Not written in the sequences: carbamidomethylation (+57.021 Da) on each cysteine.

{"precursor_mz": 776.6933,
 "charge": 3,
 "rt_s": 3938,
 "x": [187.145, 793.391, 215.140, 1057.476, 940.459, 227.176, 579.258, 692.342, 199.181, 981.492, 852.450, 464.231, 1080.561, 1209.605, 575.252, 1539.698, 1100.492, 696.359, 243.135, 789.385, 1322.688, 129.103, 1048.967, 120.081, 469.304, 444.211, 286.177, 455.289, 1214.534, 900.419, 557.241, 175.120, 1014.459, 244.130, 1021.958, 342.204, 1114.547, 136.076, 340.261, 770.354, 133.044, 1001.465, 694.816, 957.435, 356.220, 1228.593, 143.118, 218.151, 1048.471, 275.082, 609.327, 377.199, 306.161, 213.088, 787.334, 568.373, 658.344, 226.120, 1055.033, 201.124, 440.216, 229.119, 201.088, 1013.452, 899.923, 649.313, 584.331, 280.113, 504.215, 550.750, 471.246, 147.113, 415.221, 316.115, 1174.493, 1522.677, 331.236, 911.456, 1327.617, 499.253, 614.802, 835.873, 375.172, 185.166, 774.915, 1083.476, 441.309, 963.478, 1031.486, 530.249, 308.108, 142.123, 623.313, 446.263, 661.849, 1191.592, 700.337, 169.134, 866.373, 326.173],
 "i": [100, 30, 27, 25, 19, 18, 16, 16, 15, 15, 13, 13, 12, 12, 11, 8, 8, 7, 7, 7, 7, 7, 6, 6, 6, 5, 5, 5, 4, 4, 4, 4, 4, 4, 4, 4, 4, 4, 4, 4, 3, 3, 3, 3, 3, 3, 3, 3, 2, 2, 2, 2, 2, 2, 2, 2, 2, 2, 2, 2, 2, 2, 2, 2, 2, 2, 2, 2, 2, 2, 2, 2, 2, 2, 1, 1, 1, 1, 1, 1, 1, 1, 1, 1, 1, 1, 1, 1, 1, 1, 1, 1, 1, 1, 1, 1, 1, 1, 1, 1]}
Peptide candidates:
- TIAEDKMPDLNCFTLDSAMR	99%
Molecular formula: C97H158N26O34S3 | Calculated mass: 2327.0596 Da | Intensity explained: 64% | Cleavages seen: 17 of 19 | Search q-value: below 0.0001 | Residues the ladder does not order: T1-I2, P8-D9
Fragment assignments: 175.120 = y1 +R, 306.161 = y2 +M, 377.199 = y3 +A, 464.231 = y4 +S, 579.258 = y5 +D, 692.342 = y6 +L, 793.391 = y7 +T, 940.459 = y8 +F, 1100.492 = y9 +C, 550.750 = y9++, 1214.534 = y10 +N, 1327.617 = y11 +L, 1539.698 = y13 +PD, 770.354 = y13++, 835.873 = y14++ +M, 899.923 = y15++ +K, 957.435 = y16++ +D, 1021.958 = y17++ +E, 1057.476 = y18++ +A, 215.140 = b2 +TI, 286.177 = b3 +A, 415.221 = b4 +E, 530.249 = b5 +D, 658.344 = b6 +K, 789.385 = b7 +M, 1001.465 = b9 +PD, 1114.547 = b10 +L, 1228.593 = b11 +N, 614.802 = b11++, 694.816 = b12++ +C, 1522.677 = y13-NH3, 1013.452 = y17-NH3++, 1048.471 = y18-H2O++, 1048.967 = y18-NH3++, 187.145 = a2, 201.088 = internal-AE, 201.124 = internal-DL-CO, 213.088 = internal-PD, 229.119 = internal-DL, 244.130 = internal-DK, 275.082 = internal-NC, 280.113 = internal-CF-CO, 308.108 = internal-CF, 316.115 = internal-AED, 326.173 = internal-PDL, 375.172 = internal-DKM, 440.216 = internal-PDLN, 444.211 = internal-AEDK, 504.215 = internal-EDKM, 120.081 = Imm-F, 133.044 = Imm-C(cam)

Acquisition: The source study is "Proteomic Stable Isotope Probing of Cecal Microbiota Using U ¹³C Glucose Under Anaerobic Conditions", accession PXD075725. Proteomic stable isotope probing was used to identify active members of mouse cecal microbiota that assimilate carbon from glucose. Cecal microbiota were incubated anaerobically in deoxygenated M9 medium with 100% U-13C glucose, and proteins were analysed by metaproteomics to measure 13C incorporation. The sample: organism: mouse cecal microbiota; treatment: 100% U-13C glucose labelling; medium: deoxygenated M9 medium with 0.3 g/L sodium thioglycolate; setting: anaerobic incubation. Proteolysis was carried out with trypsin. Mass spectrometer Orbitrap Fusion Lumos, fragmentation HCD.